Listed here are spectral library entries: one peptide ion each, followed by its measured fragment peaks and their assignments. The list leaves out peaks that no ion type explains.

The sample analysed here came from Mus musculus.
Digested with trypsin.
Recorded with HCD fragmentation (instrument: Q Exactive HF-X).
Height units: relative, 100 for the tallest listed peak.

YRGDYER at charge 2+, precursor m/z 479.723
<peaks>
(84.045 8%) [immonium E-H2O]
(112.088 15%) [immonium R-NH3]
(136.076 47%) [immonium Y]
(175.119 100%) [y1]
(303.145 15%) [b2-NH3]
(320.169 6%) [b2]
(492.221 31%) [b4]
(639.272 21%) [y5]
(655.283 12%) [b5]
(756.331 8%) [a6]
(778.343 9%) [y6-NH3]
(784.321 13%) [b6]
</peaks>
P(correct): 0.90

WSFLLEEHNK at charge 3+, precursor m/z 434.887
<peaks>
(120.081 100%) [immonium F]
(129.102 15%) [y1-H2O]
(147.113 17%) [y1]
(159.092 31%) [immonium W]
(261.159 26%) [y2]
(398.215 6%) [y3]
(509.244 3%) [y4-H2O]
(527.256 4%) [y4]
(638.287 3%) [y5-H2O]
(656.299 9%) [y5]
(769.383 8%) [y6]
(882.469 4%) [y7]
</peaks>
P(correct): 0.99